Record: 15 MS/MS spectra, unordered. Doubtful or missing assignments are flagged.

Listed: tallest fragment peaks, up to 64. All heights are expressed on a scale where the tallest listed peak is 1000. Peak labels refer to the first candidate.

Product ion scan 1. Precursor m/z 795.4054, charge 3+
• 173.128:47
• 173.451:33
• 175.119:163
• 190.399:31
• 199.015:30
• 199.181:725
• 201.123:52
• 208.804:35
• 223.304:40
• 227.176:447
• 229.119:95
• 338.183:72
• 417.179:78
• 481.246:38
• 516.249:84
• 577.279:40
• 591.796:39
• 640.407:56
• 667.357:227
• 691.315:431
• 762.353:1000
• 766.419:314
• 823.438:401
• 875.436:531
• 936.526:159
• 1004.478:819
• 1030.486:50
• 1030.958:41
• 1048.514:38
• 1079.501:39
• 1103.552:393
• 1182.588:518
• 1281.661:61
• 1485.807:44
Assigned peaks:
762.353  y7
1004.478  y9
875.436  y8
1182.588  b11
691.315  y6
823.438  b8
1103.552  y10
766.419  b7
667.357  b6
175.119  y1
936.526  b9
229.119  int(VE)
417.179  int(GLMD)
338.183  y2
1281.661  b12
201.123  int(VE-28)
577.279  y5-17
591.796  b11(2+)
1048.514  y20-17(2+)
Top candidate: RDPNLAVGLMDVVELAN[-17.0265]GQAYR
Estimated confidence: 0.45
Other possibilities: RDPNLAVGLMDVVELANGQ[-17.0265]AYR [0.30]; something unlisted [0.25]
Precursor neutral mass: 2383.194 Da

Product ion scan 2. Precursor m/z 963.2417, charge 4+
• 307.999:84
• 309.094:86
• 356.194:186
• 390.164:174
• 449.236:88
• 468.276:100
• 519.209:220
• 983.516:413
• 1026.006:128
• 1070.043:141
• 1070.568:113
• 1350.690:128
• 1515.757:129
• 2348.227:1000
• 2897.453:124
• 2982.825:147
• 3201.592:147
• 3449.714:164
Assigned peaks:
2348.227  y21
983.516  b9
519.209  int(PYEE)
356.194  b3
390.164  int(PYE)
449.236  y4
Top candidate: IQNLTGLQDPYEEPLSPDLIVYTAKETIEESTNK via the M+1 peak
Estimated confidence: 0.60
Other possibilities: something unlisted [0.40]
Precursor neutral mass: 3848.938 Da (M+1 peak)

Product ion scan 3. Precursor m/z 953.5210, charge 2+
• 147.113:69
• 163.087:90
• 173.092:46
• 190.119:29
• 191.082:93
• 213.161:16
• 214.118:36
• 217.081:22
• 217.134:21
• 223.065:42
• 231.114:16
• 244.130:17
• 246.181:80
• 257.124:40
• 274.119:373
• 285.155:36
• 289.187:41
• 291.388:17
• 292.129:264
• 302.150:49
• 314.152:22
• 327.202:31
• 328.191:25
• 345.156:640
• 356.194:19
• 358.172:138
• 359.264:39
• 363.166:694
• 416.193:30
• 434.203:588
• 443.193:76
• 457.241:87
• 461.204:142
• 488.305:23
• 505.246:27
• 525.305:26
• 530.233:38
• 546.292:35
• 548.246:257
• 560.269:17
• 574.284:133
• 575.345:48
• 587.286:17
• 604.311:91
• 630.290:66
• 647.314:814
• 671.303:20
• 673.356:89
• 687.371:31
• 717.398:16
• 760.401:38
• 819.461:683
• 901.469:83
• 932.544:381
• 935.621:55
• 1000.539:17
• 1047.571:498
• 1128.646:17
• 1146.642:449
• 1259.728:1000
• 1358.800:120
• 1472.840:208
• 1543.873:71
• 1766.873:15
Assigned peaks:
1259.728  y11
647.314  b6
363.166  b3
819.461  y7
345.156  b3-18
434.203  b4
1047.571  y9
1146.642  y10
932.544  y8
274.119  b2-18
292.129  b2
548.246  b5
1472.840  y13
461.204  int(PFSE)
358.172  int(TAAN)
574.284  int(PFSEI)
1358.800  y12
191.082  b1
163.087  a1
673.356  int(PFSEIV)
246.181  y2
1543.873  y14
147.113  y1
630.290  b6-17
575.345  y5
173.092  int(TA)
257.124  int(AAN)
359.264  y3
530.233  b5-18
760.401  b7
285.155  int(ANV)
214.118  int(NV)
327.202  int(NVL)
416.193  b4-18
488.305  y4
217.081  int(SE)
356.194  int(AANV)
244.130  int(TAA)
213.161  int(VL)
Top candidate: [+43.0058]-FTAANVLVDLPFSEIVK
Estimated confidence: 0.90
Intensity explained: 90%; Cleavages seen: 15 of 16; Precursor neutral mass: 1905.027 Da; Order not shown by the fragments: P11-F12

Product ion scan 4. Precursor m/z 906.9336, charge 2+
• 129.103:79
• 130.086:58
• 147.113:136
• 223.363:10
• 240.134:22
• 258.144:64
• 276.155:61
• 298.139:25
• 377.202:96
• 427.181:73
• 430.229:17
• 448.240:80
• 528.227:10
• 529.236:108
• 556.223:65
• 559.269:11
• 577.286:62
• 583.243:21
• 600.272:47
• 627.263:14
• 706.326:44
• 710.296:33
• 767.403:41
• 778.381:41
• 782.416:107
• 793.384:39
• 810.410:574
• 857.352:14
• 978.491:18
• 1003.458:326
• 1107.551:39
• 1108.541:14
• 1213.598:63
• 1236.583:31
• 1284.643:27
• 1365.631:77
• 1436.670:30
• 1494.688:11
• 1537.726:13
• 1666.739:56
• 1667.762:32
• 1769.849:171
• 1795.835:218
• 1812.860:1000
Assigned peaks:
1812.860  p
810.410  b7
1003.458  y9
147.113  y1
529.236  b4
782.416  a7
377.202  y3
448.240  y4
129.103  y1-18
1365.631  b12
427.181  int(PAEE)
556.223  int(PAEEE)
258.144  y2-18
1213.598  y11
577.286  y5
276.155  y2
130.086  y1-17
1666.739  b15
600.272  b5
706.326  y6
778.381  y14(2+)
1107.551  b10
793.384  b7-17
1236.583  b11
1436.670  b13
1284.643  y12
298.139  int(PAE)
583.243  b5-17
978.491  b9
430.229  y4-18
627.263  int(PAEEEA)
1537.726  b14
559.269  y5-18
Top candidate: [+43.0058]-VDRDAPIPAEEEATEK
Estimated confidence: 0.80
Other possibilities: something unlisted [0.20]
Precursor neutral mass: 1811.853 Da

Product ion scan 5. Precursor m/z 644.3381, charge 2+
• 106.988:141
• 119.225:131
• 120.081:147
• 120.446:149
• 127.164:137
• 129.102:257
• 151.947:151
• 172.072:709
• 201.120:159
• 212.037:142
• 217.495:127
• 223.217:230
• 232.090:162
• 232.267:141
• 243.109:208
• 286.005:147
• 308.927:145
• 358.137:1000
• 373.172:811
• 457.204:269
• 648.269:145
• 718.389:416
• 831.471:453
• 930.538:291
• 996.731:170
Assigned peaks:
358.137  b4
172.072  b2
831.471  y7
718.389  y6
930.538  y8
457.204  b5
243.109  b3
120.081  F immonium
Top candidate: [+43.0058]-AGADVIFVEAPR
Estimated confidence: 0.40
Other possibilities: something unlisted [0.60]
Precursor neutral mass: 1286.662 Da

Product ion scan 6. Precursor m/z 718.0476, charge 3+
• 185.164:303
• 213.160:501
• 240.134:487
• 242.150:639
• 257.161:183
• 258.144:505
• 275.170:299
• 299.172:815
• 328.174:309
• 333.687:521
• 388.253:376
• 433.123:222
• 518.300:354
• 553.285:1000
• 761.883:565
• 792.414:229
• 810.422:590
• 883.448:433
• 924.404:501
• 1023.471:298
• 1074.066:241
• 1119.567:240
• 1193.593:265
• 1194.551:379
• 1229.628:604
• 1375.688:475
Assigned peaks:
553.285  b5
299.172  int(QLG)
242.150  int(QL)
1229.628  y11
810.422  b8
761.883  b15(2+)
333.687  b6(2+)
258.144  y2-17
1375.688  b14
388.253  y3
328.174  b3
275.170  y2
792.414  b8-18
257.161  y2-18
Top candidate: [+43.0058]-RGAPQLGSLGSGNHFLELQK
Estimated confidence: 0.40
Other possibilities: something unlisted [0.60]
Precursor neutral mass: 2151.121 Da

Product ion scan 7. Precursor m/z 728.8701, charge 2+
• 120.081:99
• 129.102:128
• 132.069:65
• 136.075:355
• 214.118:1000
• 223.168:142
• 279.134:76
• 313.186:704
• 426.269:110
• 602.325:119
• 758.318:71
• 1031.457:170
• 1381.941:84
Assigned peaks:
214.118  b2
313.186  b3
136.075  Y immonium
1031.457  y9
129.102  y1-18
426.269  b4
120.081  F immonium
Top candidate: [+43.0058]-AVVLATTFYDDAK
Estimated confidence: 0.40
Other possibilities: something unlisted [0.60]
Precursor neutral mass: 1455.726 Da

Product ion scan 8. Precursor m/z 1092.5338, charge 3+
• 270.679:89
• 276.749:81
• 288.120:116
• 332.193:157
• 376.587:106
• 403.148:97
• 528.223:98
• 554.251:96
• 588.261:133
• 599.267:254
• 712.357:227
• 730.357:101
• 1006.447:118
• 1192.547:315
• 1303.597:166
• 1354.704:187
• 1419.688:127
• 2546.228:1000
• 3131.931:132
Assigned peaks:
2546.228  y25
1192.547  y12
599.267  b6-18
712.357  b7-18
1303.597  y13-17
332.193  y3
588.261  y12-17(2+)
1419.688  y14
1006.447  y10
288.120  int(ASE)
730.357  b7
403.148  b4
Top candidate: ADSELTLPDLFDKAGPSVVQVSASNDASEQGK
Estimated confidence: 0.60
Other possibilities: something unlisted [0.40]
Precursor neutral mass: 3274.580 Da

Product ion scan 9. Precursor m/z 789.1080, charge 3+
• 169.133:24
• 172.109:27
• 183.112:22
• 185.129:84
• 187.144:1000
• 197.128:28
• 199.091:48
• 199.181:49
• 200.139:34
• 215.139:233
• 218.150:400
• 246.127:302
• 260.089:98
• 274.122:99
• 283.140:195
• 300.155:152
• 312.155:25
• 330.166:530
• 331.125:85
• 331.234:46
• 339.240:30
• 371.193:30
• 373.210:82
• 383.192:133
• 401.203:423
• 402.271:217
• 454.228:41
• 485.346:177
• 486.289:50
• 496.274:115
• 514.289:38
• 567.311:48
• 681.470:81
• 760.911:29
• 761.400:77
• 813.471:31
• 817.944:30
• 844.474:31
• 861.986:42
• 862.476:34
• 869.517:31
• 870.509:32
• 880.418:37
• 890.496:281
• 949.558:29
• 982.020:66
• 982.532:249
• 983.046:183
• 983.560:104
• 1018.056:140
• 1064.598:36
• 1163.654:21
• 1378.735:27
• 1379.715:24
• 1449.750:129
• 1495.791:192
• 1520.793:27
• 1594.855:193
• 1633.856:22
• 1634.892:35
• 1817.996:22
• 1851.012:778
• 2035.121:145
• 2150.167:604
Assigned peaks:
187.144  a2
1851.012  y17
2150.167  y20
330.166  b3
401.203  b4
218.150  y2
890.496  y16(2+)
215.139  b2
402.271  y4
1594.855  y14
1495.791  y13
300.155  int(LDA)
2035.121  y19
1018.056  y19(2+)
383.192  b4-18
496.274  b5-18
185.129  int(AL)
373.210  a4
982.020  b18(2+)
486.289  a5
567.311  b6-18
331.234  y3
861.986  y15(2+)
514.289  b5
200.139  y2-18
844.474  y8
869.517  b9
371.193  int(DALA)
760.911  b14(2+)
197.128  b2-18
312.155  b3-18
Top candidate: TLDALAGKVPRPWDEVVDAIAK via the M+1 peak
Estimated confidence: 0.90
Intensity explained: 72%; Cleavages seen: 12 of 21; Precursor neutral mass: 2364.302 Da (M+1 peak); Order not shown by the fragments: T1-L2, P10-D14, E15-D18, A21-K22

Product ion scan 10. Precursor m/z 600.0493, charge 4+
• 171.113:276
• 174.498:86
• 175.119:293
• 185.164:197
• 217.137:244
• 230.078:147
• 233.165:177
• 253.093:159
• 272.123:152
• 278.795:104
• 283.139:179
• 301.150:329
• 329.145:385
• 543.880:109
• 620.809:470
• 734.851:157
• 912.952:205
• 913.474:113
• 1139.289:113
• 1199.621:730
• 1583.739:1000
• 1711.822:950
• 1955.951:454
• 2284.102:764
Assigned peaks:
1583.739  y13
1711.822  y14
2284.102  y20
620.809  y10(2+)
1955.951  y16
329.145  int(GN[+0.9840]GV)
175.119  y1
171.113  b2
912.952  y15(2+)
734.851  y12(2+)
272.123  int(N[+0.9840]GV)
230.078  int(GN[+0.9840]G)
Top candidate: IGN[+0.9840]GVMIKDLDAHADRC[+57.0215]NQLR
Estimated confidence: 0.90
Intensity explained: 67%; Cleavages seen: 9 of 20; Precursor neutral mass: 2396.168 Da; Order not shown by the fragments: N3-V5, L10-D11, A12-L20

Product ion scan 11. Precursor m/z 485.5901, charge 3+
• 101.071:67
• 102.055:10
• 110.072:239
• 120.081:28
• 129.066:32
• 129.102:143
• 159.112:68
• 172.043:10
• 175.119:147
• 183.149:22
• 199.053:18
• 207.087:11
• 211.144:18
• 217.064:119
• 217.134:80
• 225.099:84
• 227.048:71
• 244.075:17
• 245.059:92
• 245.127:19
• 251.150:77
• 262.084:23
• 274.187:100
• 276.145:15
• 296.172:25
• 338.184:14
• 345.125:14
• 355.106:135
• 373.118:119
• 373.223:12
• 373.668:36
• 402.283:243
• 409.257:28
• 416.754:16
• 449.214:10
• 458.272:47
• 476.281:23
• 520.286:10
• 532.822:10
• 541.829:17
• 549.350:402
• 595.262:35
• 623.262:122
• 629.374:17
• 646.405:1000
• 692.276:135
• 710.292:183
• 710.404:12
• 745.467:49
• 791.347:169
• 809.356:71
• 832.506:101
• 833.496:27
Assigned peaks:
646.405  y5
549.350  y4
402.283  y3
110.072  H immonium
710.292  b6
791.347  b7-18
175.119  y1
692.276  b6-18
355.106  b3-18
623.262  b5
373.118  b3
217.064  a2
832.506  y7
274.187  y2
245.059  b2
225.099  int(HS)
217.134  int(PF-28)
251.150  int(LH)
227.048  b2-18
809.356  b7
101.071  Q immonium
745.467  y6
595.262  a5
120.081  F immonium
476.281  y8-18(2+)
245.127  int(PF)
541.829  y9(2+)
629.374  y5-17
416.754  y7(2+)
338.184  int(LHS)
345.125  a3
373.223  int(PFK)
207.087  int(HS-18)
532.822  y9-18(2+)
Top candidate: C[+39.9949]TQLHSVPFKVR
Estimated confidence: 0.75
Other possibilities: something unlisted [0.25]
Precursor neutral mass: 1453.748 Da

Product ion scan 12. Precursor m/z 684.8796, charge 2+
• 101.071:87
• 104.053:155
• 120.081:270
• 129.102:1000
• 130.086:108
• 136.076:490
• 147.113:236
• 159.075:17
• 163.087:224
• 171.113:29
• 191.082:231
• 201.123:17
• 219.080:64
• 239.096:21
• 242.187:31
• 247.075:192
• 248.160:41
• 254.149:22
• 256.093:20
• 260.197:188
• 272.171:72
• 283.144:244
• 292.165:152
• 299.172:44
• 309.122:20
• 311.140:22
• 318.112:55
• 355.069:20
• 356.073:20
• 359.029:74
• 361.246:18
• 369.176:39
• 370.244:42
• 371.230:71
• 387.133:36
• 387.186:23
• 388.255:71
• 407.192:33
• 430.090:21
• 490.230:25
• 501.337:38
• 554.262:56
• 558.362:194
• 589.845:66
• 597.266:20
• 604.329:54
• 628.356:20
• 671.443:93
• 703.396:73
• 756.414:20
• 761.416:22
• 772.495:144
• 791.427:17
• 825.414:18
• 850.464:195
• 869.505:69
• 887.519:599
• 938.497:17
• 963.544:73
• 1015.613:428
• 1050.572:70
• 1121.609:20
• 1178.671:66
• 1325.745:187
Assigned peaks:
129.102  y1-18
887.519  y8
136.076  Y immonium
1015.613  y9
120.081  F immonium
147.113  y1
191.082  b1
163.087  a1
558.362  y5
260.197  y2
292.165  int(YK)
772.495  y7
130.086  y1-17
671.443  y6
101.071  Q immonium
388.255  y3
371.230  y3-17
869.505  y8-18
589.845  y10(2+)
1178.671  y10
299.172  int(GLQ)
370.244  y3-18
501.337  y4
407.192  int(YKD)
242.187  y2-18
171.113  int(LG)
387.186  int(DTLG)
597.266  b4
Top candidate: [+43.0058]-FYKDTLGLQLK
Estimated confidence: 0.90
Intensity explained: 71%; Cleavages seen: 10 of 10; Precursor neutral mass: 1367.745 Da; Order not shown by the fragments: none

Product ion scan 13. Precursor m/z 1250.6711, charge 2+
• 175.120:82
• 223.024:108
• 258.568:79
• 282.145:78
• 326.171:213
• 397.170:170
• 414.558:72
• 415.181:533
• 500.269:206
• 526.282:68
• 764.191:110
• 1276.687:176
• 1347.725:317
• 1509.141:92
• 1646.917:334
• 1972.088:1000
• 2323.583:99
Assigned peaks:
1972.088  y18
415.181  b4
1646.917  y15
1347.725  y12
326.171  int(DIP)
1276.687  y11
397.170  b4-18
175.120  y1
282.145  b3-18
Top candidate: EGLDIPEVSLVAILDADKEGFLR via the M+1 peak
Estimated confidence: 0.90
Intensity explained: 78%; Cleavages seen: 6 of 22; Precursor neutral mass: 2499.328 Da (M+1 peak); Order not shown by the fragments: E1-D4, P6-V8, S9-V11, I13-L22

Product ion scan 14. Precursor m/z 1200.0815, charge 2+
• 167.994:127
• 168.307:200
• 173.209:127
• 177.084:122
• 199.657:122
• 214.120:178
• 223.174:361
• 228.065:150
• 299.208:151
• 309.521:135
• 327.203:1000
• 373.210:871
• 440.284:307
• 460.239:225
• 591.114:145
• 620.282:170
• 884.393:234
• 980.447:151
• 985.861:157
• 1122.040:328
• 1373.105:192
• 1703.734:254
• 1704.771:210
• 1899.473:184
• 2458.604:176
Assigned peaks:
327.203  b3
373.210  y3
1122.040  y19(2+)
440.284  b4
1703.734  y14
884.393  y7
460.239  y4
214.120  b2
620.282  y5
980.447  y16(2+)
299.208  a3
Top candidate: [+43.0058]-IGILQQNSFDKIDTYC[+57.0215]SPEK
Estimated confidence: 0.40
Other possibilities: something unlisted [0.60]
Precursor neutral mass: 2398.148 Da

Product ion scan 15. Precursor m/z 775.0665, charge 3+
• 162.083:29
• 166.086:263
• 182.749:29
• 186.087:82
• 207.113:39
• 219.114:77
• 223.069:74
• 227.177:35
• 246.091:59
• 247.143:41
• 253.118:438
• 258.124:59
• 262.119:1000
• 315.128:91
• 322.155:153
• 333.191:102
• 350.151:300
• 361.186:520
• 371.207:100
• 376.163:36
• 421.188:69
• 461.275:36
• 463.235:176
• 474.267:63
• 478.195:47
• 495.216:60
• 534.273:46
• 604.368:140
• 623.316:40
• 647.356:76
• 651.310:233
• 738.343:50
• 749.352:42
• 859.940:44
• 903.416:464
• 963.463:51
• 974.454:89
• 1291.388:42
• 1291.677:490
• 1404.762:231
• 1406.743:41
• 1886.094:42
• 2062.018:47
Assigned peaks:
262.119  b2
361.186  b3
1291.677  y12
1404.762  y13
604.368  y5
333.191  a3
315.128  int(NAE)
186.087  int(NA)
474.267  b4
246.091  int(MN)
859.940  y16(2+)
247.143  int(FV)
Top candidate: [+43.0058]-AFVLMNAELGSEDSLVSELKK
Estimated confidence: 0.40
Other possibilities: something unlisted [0.60]
Precursor neutral mass: 2322.178 Da

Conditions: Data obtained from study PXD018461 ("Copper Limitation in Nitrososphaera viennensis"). The analysed material came from Nitrososphaera viennensis EN76. The digesting enzyme was trypsin. MS/MS acquired on Q Exactive Plus. Processing: isotope clusters collapsed and converted to charge 1; other peaks left as measured.